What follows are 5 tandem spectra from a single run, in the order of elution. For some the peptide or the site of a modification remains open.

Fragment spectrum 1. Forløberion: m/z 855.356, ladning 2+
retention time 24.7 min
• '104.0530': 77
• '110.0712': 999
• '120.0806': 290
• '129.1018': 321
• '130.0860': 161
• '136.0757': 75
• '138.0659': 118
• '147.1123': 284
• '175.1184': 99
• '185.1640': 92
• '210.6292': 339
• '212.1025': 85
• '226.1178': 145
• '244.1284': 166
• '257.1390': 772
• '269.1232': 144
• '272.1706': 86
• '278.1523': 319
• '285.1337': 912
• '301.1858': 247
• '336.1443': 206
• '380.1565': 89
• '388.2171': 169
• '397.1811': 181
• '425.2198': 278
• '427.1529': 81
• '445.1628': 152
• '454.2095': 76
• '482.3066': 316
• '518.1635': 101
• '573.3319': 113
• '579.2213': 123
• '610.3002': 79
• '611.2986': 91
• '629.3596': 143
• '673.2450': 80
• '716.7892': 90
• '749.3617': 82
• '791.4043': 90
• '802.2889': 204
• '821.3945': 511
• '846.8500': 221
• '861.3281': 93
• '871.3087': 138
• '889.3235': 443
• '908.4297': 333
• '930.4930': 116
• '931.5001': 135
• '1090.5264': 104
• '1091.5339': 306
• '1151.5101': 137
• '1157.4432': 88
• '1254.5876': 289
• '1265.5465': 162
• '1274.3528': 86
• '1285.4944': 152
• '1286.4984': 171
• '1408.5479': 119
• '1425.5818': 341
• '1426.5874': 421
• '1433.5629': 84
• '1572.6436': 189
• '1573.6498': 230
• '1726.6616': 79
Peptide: HFC(cam)NNESPNGQFMK (75%)
Measured neutral mass: 1708.697 Da
Ions assigned: 147.1123 y1, 278.1523 y2, 425.2198 y3, 610.3002 y5, 821.3945 y7, 908.4297 y8, 1151.5101 y10, 1265.5465 y11, 1425.5818 y12, 1572.6436 y13, 285.1337 b2, 445.1628 b3, 673.2450 b5, 802.2889 b6, 889.3235 b7, 1157.4432 b10, 579.2213 b10^2+, 1285.4944 b11, 716.7892 b12^2+, 129.1018 y1-H2O, 130.0860 y1-NH3, 1408.5479 y12-NH3, 427.1529 b3-H2O, 871.3087 b7-H2O, 257.1390 a2, 861.3281 a7, 846.8500 parent-NH3^2+, 212.1025 int PN, 269.1232 int PNG, 397.1811 int PNGQ, 518.1635 int C(cam)NNE, 104.0530 imm. M, 110.0712 imm. H, 120.0806 imm. F, 1286.4984 b11 iso1, 1426.5874 y12 iso1, 1573.6498 y13 iso1

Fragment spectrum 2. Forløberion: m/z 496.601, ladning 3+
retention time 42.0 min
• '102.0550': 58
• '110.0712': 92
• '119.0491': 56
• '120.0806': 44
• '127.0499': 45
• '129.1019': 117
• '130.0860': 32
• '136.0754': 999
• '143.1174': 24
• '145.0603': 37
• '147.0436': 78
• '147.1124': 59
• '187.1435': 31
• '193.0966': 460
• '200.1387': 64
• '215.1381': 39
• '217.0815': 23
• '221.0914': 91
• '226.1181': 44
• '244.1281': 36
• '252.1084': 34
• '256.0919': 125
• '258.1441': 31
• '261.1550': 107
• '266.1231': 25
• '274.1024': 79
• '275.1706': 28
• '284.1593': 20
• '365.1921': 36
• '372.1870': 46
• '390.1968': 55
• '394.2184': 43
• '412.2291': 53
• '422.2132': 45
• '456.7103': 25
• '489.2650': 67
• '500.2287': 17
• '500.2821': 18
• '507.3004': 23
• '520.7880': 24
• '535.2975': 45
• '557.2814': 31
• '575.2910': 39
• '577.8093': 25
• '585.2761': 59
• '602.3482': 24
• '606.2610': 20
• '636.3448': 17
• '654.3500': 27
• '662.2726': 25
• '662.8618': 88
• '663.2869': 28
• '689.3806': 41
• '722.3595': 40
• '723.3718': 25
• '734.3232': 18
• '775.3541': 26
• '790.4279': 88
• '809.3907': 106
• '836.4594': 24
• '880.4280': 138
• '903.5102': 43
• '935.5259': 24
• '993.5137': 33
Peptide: YGINHITGLVE(cam)SK (70%)
Measured neutral mass: 1486.781 Da
Ions assigned: 147.1124 y1, 689.3806 y6, 790.4279 y7, 903.5102 y8, 520.7880 y9^2+, 577.8093 y10^2+, 662.8618 y12^2+, 221.0914 b2, 585.2761 b5, 129.1019 y1-H2O, 130.0860 y1-NH3, 654.3500 y12-NH3^2+, 193.0966 a2, 557.2814 a5, 187.1435 int IT-CO, 215.1381 int IT, 252.1084 int NH, 256.0919 int E(cam)S-H2O, 274.1024 int E(cam)S, 365.1921 int INH, 422.2132 int GINH, 110.0712 imm. H, 136.0754 imm. Y

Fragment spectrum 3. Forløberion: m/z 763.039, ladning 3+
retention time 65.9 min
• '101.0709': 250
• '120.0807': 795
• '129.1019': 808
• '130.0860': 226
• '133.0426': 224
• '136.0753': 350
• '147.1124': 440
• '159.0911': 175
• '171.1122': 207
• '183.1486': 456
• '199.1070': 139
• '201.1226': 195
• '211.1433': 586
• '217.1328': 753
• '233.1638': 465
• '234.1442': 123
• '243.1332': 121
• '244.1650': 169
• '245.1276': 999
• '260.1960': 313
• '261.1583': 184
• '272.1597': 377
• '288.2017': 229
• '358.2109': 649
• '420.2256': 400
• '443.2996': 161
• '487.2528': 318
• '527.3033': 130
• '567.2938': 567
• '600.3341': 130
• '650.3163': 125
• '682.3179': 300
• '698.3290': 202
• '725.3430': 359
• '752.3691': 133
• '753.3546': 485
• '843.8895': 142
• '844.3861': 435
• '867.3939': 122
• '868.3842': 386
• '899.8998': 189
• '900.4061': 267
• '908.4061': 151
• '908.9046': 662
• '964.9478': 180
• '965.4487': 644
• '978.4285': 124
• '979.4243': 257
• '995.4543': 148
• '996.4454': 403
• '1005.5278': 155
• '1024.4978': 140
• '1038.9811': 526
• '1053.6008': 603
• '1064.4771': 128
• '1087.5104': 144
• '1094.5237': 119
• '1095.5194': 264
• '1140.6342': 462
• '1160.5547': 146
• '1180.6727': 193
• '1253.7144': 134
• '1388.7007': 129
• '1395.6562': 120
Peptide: LPFIEYEGDKVQDAN(deam)FC(cam)IK (99%)
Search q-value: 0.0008; Measured neutral mass: 2286.095 Da
Ions assigned: 147.1124 y1, 260.1960 y2, 420.2256 y3, 567.2938 y4, 682.3179 y5, 753.3546 y6, 868.3842 y7, 996.4454 y8, 1095.5194 y9, 1395.6562 y12, 698.3290 y12^2+, 844.3861 y14^2+, 908.9046 y15^2+, 965.4487 y16^2+, 1038.9811 y17^2+, 1087.5104 y18^2+, 725.3430 y18^3+, 211.1433 b2, 358.2109 b3, 600.3341 b5, 1064.4771 b9, 129.1019 y1-H2O, 130.0860 y1-NH3, 978.4285 y8-H2O, 979.4243 y8-NH3, 899.8998 y15-H2O^2+, 183.1486 a2, 217.1328 int PF-CO, 233.1638 int FI-CO, 243.1332 int IE, 245.1276 int PF, 261.1583 int FI, 487.2528 int PFIE, 650.3163 int PFIEY, 101.0709 imm. Q, 120.0807 imm. F, 133.0426 imm. C(cam), 136.0753 imm. Y, 900.4061 y15-H2O^2+ iso1

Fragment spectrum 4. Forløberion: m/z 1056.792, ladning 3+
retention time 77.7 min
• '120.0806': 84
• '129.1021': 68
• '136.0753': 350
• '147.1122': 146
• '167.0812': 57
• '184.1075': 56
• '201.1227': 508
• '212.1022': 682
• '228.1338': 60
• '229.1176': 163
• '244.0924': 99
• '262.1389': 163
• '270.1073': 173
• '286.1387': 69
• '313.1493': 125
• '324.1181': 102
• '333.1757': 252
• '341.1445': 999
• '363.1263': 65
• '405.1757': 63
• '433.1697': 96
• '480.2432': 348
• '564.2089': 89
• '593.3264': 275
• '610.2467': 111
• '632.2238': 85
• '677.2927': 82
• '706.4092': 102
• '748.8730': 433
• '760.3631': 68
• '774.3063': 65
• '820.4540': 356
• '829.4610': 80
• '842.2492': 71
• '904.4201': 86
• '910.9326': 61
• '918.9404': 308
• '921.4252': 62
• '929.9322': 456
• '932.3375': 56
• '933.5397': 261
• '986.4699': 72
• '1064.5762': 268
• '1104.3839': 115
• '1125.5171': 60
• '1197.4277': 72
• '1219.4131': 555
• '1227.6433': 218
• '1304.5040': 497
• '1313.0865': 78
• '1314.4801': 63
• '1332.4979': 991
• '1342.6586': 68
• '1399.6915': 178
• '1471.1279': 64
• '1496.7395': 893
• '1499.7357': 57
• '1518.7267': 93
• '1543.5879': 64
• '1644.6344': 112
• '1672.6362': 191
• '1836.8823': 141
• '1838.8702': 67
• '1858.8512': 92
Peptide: DLGDGSC(cam)DVDYIPNEPGDYMINILFADK and a sodium ion in place of a proton (+21.982 Da), position not fixed by the fragments (90%)
Measured neutral mass: 3167.354 Da
Ions assigned: 147.1122 y1, 262.1389 y2, 333.1757 y3, 480.2432 y4, 593.3264 y5, 706.4092 y6, 820.4540 y7, 933.5397 y8, 1064.5762 y9, 1227.6433 y10, 1342.6586 y11, 1399.6915 y12, 1496.7395 y13, 748.8730 y13^2+, 1836.8823 y16, 918.9404 y16^2+, 1125.5171 y19^2+, 229.1176 b2, 286.1387 b3, 1219.4131 b11, 1332.4979 b12, 1543.5879 b14, 1672.6362 b15, 129.1021 y1-H2O, 1314.4801 b12-H2O, 201.1227 a2, 1304.5040 a12, 1644.6344 a15, 184.1075 int PN-CO, 212.1022 int PN, 228.1338 int IN, 244.0924 int NE, 270.1073 int PGD, 341.1445 int PNE, 433.1697 int PGDY, 564.2089 int PGDYM, 610.2467 int PNEPGD, 677.2927 int PGDYMI, 120.0806 imm. F, 136.0753 imm. Y

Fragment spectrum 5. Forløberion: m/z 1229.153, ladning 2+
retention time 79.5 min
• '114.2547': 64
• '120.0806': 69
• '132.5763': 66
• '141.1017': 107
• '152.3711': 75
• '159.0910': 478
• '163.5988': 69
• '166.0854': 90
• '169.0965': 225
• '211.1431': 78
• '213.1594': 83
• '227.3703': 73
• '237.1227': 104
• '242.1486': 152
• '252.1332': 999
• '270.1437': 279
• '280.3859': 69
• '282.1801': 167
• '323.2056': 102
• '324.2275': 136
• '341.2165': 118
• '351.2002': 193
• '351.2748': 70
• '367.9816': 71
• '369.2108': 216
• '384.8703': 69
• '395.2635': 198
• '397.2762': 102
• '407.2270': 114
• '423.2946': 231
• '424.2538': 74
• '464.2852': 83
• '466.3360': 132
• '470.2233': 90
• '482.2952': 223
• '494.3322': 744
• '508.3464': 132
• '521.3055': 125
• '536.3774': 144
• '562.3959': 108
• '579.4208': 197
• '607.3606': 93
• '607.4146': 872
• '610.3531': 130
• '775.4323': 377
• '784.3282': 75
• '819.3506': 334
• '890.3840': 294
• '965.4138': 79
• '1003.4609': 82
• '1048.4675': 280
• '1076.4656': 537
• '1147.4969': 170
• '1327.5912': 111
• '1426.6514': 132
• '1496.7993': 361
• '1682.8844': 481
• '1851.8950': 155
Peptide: APLLVIPPTSSFSDAWPATVLGAF (90%)
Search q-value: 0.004; Measured neutral mass: 2456.291 Da; Cleavage: one end was not made by the enzyme
Ions assigned: 166.0854 y1, 237.1227 y2, 407.2270 y4, 775.4323 y8, 169.0965 b2, 282.1801 b3, 395.2635 b4, 494.3322 b5, 607.4146 b6, 1496.7993 b15, 1682.8844 b16, 141.1017 a2, 466.3360 a5, 579.4208 a6, 242.1486 int LGA, 252.1332 int PAT-H2O, 270.1437 int PAT, 324.2275 int PLL, 341.2165 int VLGA, 369.2108 int PATV, 423.2946 int PLLV, 470.2233 int PPTSS, 482.2952 int PATVL, 536.3774 int PLLVI, 120.0806 imm. F, 159.0910 imm. W

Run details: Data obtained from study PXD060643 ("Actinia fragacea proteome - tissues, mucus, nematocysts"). The sample was obtained from Actinia fragacea. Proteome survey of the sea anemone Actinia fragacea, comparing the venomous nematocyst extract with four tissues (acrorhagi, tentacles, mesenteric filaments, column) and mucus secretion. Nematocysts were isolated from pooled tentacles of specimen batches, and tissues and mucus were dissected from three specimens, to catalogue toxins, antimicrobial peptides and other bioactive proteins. Recorded for this sample: material: nematocysts; extract: SDT buffer protein extract, trypsin digest. enzyme=trypsin. Instrument | Q Exactive HF.